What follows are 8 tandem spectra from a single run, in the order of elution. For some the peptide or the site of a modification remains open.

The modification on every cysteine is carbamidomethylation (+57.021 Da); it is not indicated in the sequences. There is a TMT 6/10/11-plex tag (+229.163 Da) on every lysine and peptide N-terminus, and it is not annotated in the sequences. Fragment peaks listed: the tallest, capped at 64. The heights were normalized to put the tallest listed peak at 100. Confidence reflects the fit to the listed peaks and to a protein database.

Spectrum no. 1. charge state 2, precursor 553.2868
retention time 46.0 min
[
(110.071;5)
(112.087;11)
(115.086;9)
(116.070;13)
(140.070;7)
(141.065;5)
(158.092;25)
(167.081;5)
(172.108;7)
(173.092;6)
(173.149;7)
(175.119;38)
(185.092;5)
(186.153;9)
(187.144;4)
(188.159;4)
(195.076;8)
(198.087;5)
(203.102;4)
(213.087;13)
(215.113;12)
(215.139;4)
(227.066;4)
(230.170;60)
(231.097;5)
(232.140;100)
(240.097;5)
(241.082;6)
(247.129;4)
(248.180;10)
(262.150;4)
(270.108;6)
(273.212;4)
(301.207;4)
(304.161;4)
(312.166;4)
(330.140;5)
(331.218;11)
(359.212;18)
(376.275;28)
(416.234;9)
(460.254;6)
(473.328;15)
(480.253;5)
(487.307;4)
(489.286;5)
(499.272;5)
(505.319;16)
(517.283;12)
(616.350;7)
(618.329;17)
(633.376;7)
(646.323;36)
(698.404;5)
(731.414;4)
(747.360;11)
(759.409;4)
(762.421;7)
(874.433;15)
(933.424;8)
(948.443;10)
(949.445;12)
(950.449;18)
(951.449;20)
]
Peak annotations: 112.087 -> imm R-17 | 158.092 -> y_1-17 | 175.119 -> y_1 | 203.102 -> TE-28 internal | 213.087 -> TE-18 internal | 215.113 -> y_2-17 | 230.170 -> tag ion | 231.097 -> TE internal | 232.140 -> y_2 | 330.140 -> y_3-17 | 331.218 -> a_1 | 359.212 -> b_1 | 416.234 -> b_2 | 460.254 -> y_4 | 489.286 -> a_3 | 499.272 -> b_3-18 | 517.283 -> b_3 | 618.329 -> a_4 | 646.323 -> b_4 | 731.414 -> a_5 | 747.360 -> y_7 | 759.409 -> b_5 | 874.433 -> b_6
Suggested sequence: Q(deam)GTEIDGR, 0.99
Modified residues: deamidation on Q1
Chemical formula: C42[13C]4H77N12[15N]O18

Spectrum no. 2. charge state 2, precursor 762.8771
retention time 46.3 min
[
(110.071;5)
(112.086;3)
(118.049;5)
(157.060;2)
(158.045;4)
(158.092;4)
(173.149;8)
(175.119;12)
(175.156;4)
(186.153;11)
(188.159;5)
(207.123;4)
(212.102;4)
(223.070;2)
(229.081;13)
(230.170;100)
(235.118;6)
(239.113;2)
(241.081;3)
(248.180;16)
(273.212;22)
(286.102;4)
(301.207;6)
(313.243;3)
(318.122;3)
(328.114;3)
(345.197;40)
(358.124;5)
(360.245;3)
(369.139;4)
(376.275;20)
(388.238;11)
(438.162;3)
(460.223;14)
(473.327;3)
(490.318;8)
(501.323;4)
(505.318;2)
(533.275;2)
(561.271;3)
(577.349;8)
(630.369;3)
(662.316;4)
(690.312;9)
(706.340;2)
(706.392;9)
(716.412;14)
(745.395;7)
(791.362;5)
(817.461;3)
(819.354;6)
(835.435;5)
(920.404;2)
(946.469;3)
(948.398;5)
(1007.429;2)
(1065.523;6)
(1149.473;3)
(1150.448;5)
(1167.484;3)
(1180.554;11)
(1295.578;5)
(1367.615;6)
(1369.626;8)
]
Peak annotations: 230.170 -> tag ion | 345.197 -> b_1 | 376.275 -> y_1 | 460.223 -> b_2 | 490.318 -> y_2 | 561.271 -> b_3 | 577.349 -> y_3 | 662.316 -> a_4 | 690.312 -> b_4 | 706.392 -> y_4 | 791.362 -> a_5 | 819.354 -> b_5 | 835.435 -> y_5 | 920.404 -> a_6 | 946.469 -> y_6-18 | 948.398 -> b_6 | 1065.523 -> y_7 | 1149.473 -> b_8 | 1180.554 -> y_8
Suggested sequence: N(deam)DTEEESNK, 0.99
Modified residues: deamidation on N1
Chemical formula: C56[13C]8H103N13[15N]2O27

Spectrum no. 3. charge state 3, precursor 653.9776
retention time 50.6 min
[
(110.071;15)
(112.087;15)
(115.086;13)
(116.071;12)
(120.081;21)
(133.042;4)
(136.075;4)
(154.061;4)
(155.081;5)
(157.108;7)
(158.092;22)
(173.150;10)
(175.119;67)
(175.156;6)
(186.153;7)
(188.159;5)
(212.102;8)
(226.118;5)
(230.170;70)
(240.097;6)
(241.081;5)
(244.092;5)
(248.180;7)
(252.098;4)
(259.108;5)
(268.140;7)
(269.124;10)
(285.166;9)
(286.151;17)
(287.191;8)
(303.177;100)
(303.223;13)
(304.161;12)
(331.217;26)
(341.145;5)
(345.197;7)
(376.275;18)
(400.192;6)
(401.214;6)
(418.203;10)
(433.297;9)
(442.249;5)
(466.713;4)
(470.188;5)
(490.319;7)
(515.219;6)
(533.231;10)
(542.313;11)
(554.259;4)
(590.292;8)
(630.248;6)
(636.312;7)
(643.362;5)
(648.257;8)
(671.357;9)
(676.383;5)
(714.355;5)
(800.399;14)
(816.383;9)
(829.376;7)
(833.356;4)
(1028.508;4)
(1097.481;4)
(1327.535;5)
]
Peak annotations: 112.087 -> imm R-17 | 157.108 -> y_1-18 | 158.092 -> y_1-17 | 175.119 -> y_1 | 212.102 -> PN internal | 230.170 -> tag ion | 244.092 -> NE internal | 285.166 -> y_2-18 | 286.151 -> y_2-17 | 303.177 -> y_2 | 303.223 -> a_1 | 331.217 -> b_1 | 341.145 -> PNE internal | 400.192 -> y_3-18 | 418.203 -> y_3 | 466.713 -> y_7^2 | 470.188 -> PNEE internal | 515.219 -> y_4-18 | 533.231 -> y_4 | 542.313 -> b_3 | 630.248 -> y_5-18 | 643.362 -> a_4 | 648.257 -> y_5 | 671.357 -> b_4 | 714.355 -> b_10^2 | 800.399 -> b_5 | 829.376 -> b_12^2 | 1028.508 -> b_7
Suggested sequence: TPNEEIDRQN(deam)DDQR, 0.85 or TPNEEIDRQ(deam)NDDQR, 0.10
Modified residues: deamidation on N10
Chemical formula: C75[13C]4H127N24[15N]O33

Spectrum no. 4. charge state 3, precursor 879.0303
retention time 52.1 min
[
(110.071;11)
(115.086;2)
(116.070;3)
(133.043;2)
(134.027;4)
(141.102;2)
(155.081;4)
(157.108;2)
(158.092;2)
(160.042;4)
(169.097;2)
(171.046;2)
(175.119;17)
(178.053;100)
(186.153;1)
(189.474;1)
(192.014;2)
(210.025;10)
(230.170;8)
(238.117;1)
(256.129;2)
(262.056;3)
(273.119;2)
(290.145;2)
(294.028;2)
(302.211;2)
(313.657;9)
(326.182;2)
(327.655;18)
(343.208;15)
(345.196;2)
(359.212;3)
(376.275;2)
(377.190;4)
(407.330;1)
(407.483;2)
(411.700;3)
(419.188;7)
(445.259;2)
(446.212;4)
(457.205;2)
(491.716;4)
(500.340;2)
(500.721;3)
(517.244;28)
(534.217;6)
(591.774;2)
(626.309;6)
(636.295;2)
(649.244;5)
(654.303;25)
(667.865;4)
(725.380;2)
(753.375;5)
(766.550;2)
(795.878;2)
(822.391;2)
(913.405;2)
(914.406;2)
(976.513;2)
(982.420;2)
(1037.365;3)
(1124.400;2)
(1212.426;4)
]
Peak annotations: 110.071 -> imm H | 133.043 -> imm C(cam) | 157.108 -> y_1-18 | 158.092 -> y_1-17 | 175.119 -> y_1 | 230.170 -> tag ion | 238.117 -> PTG-18 internal | 256.129 -> PTG internal | 273.119 -> y_2-17 | 290.145 -> y_2 | 327.655 -> b_4^2 | 345.196 -> b_1 | 377.190 -> b_5^2 | 419.188 -> y_3 | 457.205 -> b_6^2 | 491.716 -> b_7-18^2 | 500.721 -> b_7^2 | 517.244 -> b_3 | 534.217 -> y_4 | 626.309 -> a_4 | 636.295 -> b_4-18 | 649.244 -> y_5 | 654.303 -> b_4 | 725.380 -> a_5 | 753.375 -> b_5 | 913.405 -> b_6 | 914.406 -> b_6 13C | 982.420 -> b_7-18 | 1037.365 -> y_9 | 1124.400 -> y_10
Suggested sequence: DGDHVCSPTGPASSSGEDDDEDR isolated at M+1, 0.99
Modified residues: only the fixed ones
Chemical formula: C99[13C]4H157N30[15N]O48S

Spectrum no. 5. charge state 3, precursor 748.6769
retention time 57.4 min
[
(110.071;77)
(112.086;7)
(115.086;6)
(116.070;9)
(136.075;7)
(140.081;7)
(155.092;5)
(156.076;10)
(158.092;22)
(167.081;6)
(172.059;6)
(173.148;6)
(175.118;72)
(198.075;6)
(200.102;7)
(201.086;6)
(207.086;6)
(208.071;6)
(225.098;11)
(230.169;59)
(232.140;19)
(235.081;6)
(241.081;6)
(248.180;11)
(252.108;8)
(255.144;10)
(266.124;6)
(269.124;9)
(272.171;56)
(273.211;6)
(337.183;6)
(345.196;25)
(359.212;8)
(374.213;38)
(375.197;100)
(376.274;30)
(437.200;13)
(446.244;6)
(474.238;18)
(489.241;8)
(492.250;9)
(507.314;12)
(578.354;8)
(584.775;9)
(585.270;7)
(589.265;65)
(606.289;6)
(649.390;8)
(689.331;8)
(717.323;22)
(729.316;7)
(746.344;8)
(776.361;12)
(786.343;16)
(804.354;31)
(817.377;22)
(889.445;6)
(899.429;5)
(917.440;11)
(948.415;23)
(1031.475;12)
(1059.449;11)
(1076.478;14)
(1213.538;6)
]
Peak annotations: 110.071 -> imm H | 112.086 -> imm R-17 | 158.092 -> y_1-17 | 175.118 -> y_1 | 200.102 -> AQ internal | 230.169 -> tag ion | 252.108 -> NH internal | 266.124 -> HQ internal | 345.196 -> b_1 | 374.213 -> y_3 | 446.244 -> a_2 | 474.238 -> b_2 | 489.241 -> y_4 | 584.775 -> b_8^2 | 589.265 -> b_3 | 689.331 -> a_4 | 717.323 -> b_4 | 729.316 -> y_6-17 | 746.344 -> y_6 | 776.361 -> a_5 | 786.343 -> b_5-18 | 804.354 -> b_5 | 817.377 -> y_7 | 889.445 -> a_6 | 899.429 -> b_6-18 | 917.440 -> b_6 | 948.415 -> y_8 | 1031.475 -> b_7 | 1059.449 -> y_9-17 | 1076.478 -> y_9 | 1213.538 -> y_10
Suggested sequence: DEN(deam)QSINHQMAQEDAQR, 0.99
Modified residues: deamidation on N3
Chemical formula: C86[13C]4H143N28[15N]O36S

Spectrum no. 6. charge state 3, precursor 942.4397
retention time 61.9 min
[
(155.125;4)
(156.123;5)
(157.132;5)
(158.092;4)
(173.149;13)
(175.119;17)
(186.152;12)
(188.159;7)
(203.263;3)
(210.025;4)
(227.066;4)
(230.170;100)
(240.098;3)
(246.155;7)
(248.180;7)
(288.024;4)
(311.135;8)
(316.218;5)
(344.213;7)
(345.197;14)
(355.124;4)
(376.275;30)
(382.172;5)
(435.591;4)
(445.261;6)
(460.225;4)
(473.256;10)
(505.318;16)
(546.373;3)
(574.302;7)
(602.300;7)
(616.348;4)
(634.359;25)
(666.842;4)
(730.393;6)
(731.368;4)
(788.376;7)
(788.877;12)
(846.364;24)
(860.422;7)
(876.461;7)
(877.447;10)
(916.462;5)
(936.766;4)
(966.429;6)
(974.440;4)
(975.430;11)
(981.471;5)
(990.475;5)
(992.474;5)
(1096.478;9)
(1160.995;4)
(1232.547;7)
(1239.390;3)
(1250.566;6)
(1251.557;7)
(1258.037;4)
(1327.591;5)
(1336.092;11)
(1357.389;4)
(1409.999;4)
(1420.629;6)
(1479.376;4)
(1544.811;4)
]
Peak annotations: 230.170 -> tag ion | 316.218 -> a_1 | 344.213 -> b_1 | 376.275 -> y_1 | 445.261 -> a_2 | 473.256 -> b_2 | 505.318 -> y_2 | 574.302 -> a_3 | 602.300 -> b_3 | 616.348 -> y_3-18 | 634.359 -> y_3 | 730.393 -> EDQK internal | 731.368 -> y_4-18 | 788.376 -> b_9^2 | 788.877 -> b_9^2 13C | 846.364 -> b_5 | 860.422 -> y_5-17 | 877.447 -> y_5 | 936.766 -> p-17^3 | 966.429 -> b_12-17^2 | 981.471 -> y_12-18^2 | 990.475 -> y_12^2 | 992.474 -> y_6 | 1096.478 -> b_14^2 | 1160.995 -> b_15^2 | 1232.547 -> y_8-18 | 1250.566 -> y_8
Suggested sequence: NEEEDQKEDEEDQN(deam)EEK, 0.90 or NEEEDQKEDEEDQ(deam)NEEK, 0.10
Modified residues: deamidation on N14
Chemical formula: C106[13C]12H184N25[15N]3O51

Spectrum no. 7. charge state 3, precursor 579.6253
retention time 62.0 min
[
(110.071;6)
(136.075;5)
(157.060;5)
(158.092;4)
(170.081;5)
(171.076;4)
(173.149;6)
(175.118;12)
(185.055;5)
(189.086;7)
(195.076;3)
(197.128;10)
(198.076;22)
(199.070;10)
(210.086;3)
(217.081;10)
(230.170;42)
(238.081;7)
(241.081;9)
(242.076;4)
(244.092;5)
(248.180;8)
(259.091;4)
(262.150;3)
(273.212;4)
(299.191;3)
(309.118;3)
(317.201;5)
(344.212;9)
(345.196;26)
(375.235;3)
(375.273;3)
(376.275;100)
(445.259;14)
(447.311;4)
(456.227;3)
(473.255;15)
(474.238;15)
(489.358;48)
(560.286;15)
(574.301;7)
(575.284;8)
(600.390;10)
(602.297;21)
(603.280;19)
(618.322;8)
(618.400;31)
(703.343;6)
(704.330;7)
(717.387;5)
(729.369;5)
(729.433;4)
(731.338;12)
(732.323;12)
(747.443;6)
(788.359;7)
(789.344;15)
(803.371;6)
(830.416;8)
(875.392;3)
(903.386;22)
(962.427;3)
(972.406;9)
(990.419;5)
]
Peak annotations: 189.086 -> SE-28 internal | 199.070 -> SE-18 internal | 217.081 -> SE internal | 230.170 -> tag ion | 241.081 -> EE-18 internal | 259.091 -> EE internal | 317.201 -> a_1 | 345.196 -> b_1 | 376.275 -> y_1 | 456.227 -> b_2-18 | 474.238 -> b_2 | 489.358 -> y_2 | 575.284 -> a_3 | 600.390 -> y_3-18 | 603.280 -> b_3 | 618.400 -> y_3 | 704.330 -> a_4 | 729.433 -> y_4-18 | 732.323 -> b_4 | 747.443 -> y_4 | 789.344 -> b_5 | 875.392 -> a_6 | 903.386 -> b_6 | 962.427 -> a_7 | 972.406 -> b_7-18 | 990.419 -> b_7
Suggested sequence: N(deam)EEEGNSEEIK, 0.85 or NEEEGN(deam)SEEIK, 0.10
Modified residues: deamidation on N1
Chemical formula: C66[13C]8H119N15[15N]2O30

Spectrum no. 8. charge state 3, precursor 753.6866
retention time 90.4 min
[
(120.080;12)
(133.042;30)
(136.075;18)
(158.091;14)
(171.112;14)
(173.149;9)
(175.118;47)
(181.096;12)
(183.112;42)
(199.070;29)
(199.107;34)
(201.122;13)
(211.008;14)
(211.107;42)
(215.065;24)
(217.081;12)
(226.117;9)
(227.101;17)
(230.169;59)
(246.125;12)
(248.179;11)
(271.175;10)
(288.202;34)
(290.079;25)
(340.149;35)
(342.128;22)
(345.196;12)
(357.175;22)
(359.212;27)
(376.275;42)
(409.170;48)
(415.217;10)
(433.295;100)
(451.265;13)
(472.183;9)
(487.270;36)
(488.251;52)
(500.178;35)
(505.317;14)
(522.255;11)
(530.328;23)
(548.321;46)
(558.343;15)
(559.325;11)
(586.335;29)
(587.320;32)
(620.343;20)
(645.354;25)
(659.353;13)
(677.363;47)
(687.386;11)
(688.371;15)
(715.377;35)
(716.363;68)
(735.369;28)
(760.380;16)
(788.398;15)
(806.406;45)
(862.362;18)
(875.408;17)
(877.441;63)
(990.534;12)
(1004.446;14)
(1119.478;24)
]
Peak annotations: 158.091 -> y_1-17 | 175.118 -> y_1 | 230.169 -> tag ion | 271.175 -> y_2-17 | 288.202 -> y_2 | 342.128 -> PED internal | 357.175 -> QVE internal | 359.212 -> b_1 | 487.270 -> b_2 | 530.328 -> y_4 | 558.343 -> a_3 | 586.335 -> b_3 | 645.354 -> y_5 | 687.386 -> a_4 | 715.377 -> b_4 | 760.380 -> y_6 | 875.408 -> y_7 | 1004.446 -> y_8 | 1119.478 -> y_9
Suggested sequence: EQVEPTPEDEDDDIELR isolated at M+1, 0.65 or EQ(deam)VEPTPEDEDDDIELR, 0.25

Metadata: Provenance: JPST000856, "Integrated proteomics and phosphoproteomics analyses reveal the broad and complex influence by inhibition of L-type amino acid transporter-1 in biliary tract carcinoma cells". The sample was obtained from Homo sapiens. Recorded for this sample: strain: KKU-055; material: biliary tract cancer cells; extract: whole proteome. Cleavage enzyme: trypsin. What were the spectra measured on? Q Exactive.